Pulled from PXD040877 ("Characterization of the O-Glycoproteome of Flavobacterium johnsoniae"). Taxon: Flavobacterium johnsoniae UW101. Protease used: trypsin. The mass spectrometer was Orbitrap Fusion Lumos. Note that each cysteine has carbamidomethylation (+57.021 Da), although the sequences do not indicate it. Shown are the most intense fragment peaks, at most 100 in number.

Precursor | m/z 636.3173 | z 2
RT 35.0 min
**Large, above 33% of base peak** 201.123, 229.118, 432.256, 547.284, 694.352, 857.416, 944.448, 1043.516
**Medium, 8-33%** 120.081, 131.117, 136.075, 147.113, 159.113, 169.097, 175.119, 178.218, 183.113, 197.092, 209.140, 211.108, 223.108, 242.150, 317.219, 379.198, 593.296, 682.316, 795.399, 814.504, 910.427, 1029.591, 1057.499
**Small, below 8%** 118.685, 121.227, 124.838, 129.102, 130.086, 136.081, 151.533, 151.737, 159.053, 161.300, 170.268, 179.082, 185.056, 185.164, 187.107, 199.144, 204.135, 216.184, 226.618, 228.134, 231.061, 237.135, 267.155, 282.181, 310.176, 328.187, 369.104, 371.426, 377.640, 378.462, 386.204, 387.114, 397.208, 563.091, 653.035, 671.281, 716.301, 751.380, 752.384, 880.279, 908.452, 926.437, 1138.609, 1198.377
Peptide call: EVVSYFDGSLR [secure, 99%]
Monoisotopic mass: 1270.6194 Da; Precursor error: +0.5 ppm; Intensity explained: 59%; Bonds covered: 7 of 10; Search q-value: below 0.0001; Protein match: YD repeat protein (Fjoh_0606, A5FMC0); Stretches of unproven order: E1-V2, G8-L10
Matched peaks: {"175.119": "y1 +R", "432.256": "y4 +GSL", "547.284": "y5 +D", "694.352": "y6 +F", "857.416": "y7 +Y", "944.448": "y8 +S", "1043.516": "y9 +V", "229.118": "b2 +EV", "328.187": "b3 +V", "926.437": "y8-H2O", "211.108": "b2-H2O", "310.176": "b3-H2O", "397.208": "b4-H2O", "201.123": "a2", "159.113": "int VS-CO", "169.097": "int VS-H2O", "187.107": "int VS", "199.144": "int VV", "120.081": "immonium F", "136.075": "immonium Y"}